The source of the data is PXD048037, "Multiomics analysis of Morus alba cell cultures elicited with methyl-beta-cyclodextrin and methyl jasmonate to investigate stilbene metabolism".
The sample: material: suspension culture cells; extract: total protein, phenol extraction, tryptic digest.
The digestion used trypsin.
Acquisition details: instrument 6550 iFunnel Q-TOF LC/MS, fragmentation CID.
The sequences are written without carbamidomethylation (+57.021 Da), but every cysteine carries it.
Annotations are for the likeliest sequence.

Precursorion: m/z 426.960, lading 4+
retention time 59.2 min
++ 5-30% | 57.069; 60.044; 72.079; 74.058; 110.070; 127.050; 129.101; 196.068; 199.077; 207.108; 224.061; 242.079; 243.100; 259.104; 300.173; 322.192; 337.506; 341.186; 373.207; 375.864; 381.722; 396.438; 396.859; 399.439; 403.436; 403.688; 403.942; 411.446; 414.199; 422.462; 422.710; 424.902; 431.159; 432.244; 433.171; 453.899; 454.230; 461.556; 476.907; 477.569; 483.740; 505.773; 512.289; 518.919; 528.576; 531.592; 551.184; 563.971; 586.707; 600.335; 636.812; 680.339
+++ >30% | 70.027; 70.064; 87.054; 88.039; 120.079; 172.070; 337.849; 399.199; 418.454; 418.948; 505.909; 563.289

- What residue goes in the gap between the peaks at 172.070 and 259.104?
  The gap amounts to 87.034; the matching residue is serine (S) at residue mass 87.032.

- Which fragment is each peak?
  512.289 y4
381.722 y6++
432.244 y7++
505.773 y8++
563.289 y9++
375.864 y9+++
680.339 y11++
453.899 y11+++
172.070 b2
259.104 b3
433.171 b5
373.207 y6-NH3++
242.079 b3-NH3
87.054 a1
422.462 parent-H2O++++
60.044 Imm-S
88.039 Imm-D
110.070 Imm-H
120.079 Imm-F
422.710 parent-H2O++++ M+1

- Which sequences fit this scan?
  NGSSSFDFTHILHSR
Confidence: secure, 99%

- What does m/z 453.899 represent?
  That's y11+++ at m/z 453.899, in other words the last 11 residues (SFDFTHILHSR), charge 3+.

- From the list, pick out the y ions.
  y4, y6, y7, y8, y9 and y11.

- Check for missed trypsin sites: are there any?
  No.

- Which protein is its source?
  Stress-response A/B barrel domain-containing protein (L484_027359, W9QUV7, Morus notabilis), residues 53 to 67.